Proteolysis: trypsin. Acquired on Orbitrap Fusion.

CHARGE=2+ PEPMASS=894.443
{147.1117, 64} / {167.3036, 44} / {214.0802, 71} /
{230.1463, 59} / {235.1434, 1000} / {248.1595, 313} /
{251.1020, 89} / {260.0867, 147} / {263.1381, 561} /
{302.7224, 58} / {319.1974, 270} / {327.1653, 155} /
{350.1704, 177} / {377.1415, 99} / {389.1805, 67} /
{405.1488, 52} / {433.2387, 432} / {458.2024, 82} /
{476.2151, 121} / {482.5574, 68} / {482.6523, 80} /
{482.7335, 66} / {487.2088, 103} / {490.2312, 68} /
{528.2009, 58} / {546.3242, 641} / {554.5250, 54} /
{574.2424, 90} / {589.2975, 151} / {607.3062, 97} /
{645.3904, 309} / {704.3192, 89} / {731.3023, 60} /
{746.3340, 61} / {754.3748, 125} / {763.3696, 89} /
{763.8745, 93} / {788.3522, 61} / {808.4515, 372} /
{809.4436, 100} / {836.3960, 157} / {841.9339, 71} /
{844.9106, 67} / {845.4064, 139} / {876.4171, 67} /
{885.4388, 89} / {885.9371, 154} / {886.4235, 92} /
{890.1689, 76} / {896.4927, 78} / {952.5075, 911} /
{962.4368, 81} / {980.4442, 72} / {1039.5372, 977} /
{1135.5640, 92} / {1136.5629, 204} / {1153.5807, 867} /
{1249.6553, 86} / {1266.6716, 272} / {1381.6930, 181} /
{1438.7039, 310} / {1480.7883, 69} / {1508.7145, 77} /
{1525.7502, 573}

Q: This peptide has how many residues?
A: Length: 17 residues.

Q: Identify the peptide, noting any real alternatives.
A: VYSGS[+27.9949]LNSGSYVLNATK
P(correct): 0.90

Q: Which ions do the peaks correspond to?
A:
| m/z | ion |
|---|---|
| 147.1117 | y1 |
| 230.1463 | y2-18 |
| 235.1434 | a2 |
| 248.1595 | y2 |
| 251.1020 | YS internal |
| 260.0867 | SGS[+27.9949] internal |
| 263.1381 | b2 |
| 319.1974 | y3 |
| 350.1704 | b3 |
| 389.1805 | b4-18 |
| 433.2387 | y4 |
| 546.3242 | y5 |
| 645.3904 | y6 |
| 754.3748 | y15-18^2 |
| 763.3696 | y15^2 |
| 763.8745 | y15^2 13C |
| 808.4515 | y7 |
| 836.3960 | y16-17^2 |
| 844.9106 | y16^2 |
| 885.4388 | precursor-18^2 |
| 885.9371 | precursor-17^2 |
| 952.5075 | y9 |
| 980.4442 | b10 |
| 1039.5372 | y10 |
| 1135.5640 | y11-18 |
| 1136.5629 | y11-17 |
| 1153.5807 | y11 |
| 1249.6553 | y12-17 |
| 1266.6716 | y12 |
| 1381.6930 | y13 |
| 1438.7039 | y14 |
| 1508.7145 | y15-17 |
| 1525.7502 | y15 |

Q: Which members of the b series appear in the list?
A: b2, b3 and b10.

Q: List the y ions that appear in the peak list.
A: y1, y2, y3, y4, y5, y6, y7, y9, y10, y11, y12, y13, y14, y15 and y16.

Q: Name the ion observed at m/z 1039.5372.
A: Ion: y10. m/z: 1039.5372. Corresponds to the last 10 residues (SGSYVLNATK), charge 1+.